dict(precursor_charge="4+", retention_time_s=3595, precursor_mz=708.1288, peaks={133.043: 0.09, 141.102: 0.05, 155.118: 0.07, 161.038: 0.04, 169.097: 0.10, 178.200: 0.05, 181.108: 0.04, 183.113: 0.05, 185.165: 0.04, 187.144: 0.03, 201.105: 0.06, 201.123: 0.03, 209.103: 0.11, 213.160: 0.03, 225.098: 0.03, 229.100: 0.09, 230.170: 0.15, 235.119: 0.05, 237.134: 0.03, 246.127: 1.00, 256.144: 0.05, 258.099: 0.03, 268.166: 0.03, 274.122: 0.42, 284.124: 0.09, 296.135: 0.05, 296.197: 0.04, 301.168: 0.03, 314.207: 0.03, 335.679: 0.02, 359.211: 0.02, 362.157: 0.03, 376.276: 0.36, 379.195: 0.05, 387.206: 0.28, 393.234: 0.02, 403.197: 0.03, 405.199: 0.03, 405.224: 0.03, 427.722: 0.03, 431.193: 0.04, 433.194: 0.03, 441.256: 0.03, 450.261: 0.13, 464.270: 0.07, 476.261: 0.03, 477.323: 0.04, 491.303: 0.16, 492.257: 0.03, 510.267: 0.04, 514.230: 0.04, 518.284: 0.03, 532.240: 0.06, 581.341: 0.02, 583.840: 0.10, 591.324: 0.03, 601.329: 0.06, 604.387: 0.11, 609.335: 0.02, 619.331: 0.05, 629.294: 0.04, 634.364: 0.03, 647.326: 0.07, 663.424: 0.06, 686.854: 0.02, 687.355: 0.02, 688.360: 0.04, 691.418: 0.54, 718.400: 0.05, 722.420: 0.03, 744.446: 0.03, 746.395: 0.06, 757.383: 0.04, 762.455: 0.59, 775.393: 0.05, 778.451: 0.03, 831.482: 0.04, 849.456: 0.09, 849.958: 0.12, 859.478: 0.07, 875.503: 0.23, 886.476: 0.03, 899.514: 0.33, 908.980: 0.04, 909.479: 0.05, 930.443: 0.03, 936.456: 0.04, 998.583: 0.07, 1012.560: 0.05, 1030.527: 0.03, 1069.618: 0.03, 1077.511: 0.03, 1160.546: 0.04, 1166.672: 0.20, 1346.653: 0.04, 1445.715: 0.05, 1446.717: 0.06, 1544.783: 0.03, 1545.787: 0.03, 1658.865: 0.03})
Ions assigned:
- y1, 376.28
- y2, 477.32
- y4, 663.42
- y5, 778.45
- y6, 875.50
- y7, 1012.56
- y14²⁺, 886.48
- y14³⁺, 591.32
- b1, 393.23
- b2, 464.27
- b3, 601.33
- b3²⁺, 301.17
- b4, 688.36
- b5, 775.39
- b4-H2O²⁺, 335.68
- b5-H2O, 757.38
- b5-H2O²⁺, 379.20
- b6-H2O²⁺, 427.72
- cleaved tag, 230.17
Candidate sequences: {"[+229.1629]-YAHSSPWPAFTETIHPDSVTK[+229.1629]": 0.90}
Chemical formula: C125[13C]8H195N29[15N]2O37
Precursor mass error: +11.4 ppm
Matched intensity: 17%
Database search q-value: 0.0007
Organism: Mus musculus
Observed mass: 2828.486 Da
Order not fixed by the main ion series: P6-W7, P8-I14, S18-V19

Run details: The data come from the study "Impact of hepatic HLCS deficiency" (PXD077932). Biological source: Mus musculus. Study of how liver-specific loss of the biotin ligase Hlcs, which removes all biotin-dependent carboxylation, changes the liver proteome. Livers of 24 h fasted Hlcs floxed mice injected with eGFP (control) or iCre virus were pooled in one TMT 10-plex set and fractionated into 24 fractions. Sample details: run type: fraction series; material: liver; genotype: Hlcs floxed; time: 24 h fasted; tmt mix: eGFP-injected control and iCre-injected Hlcs liver knockout; fraction: 7. The protease here was trypsin. The fragmentation method was HCD, and the measurements were made on Orbitrap Fusion Lumos.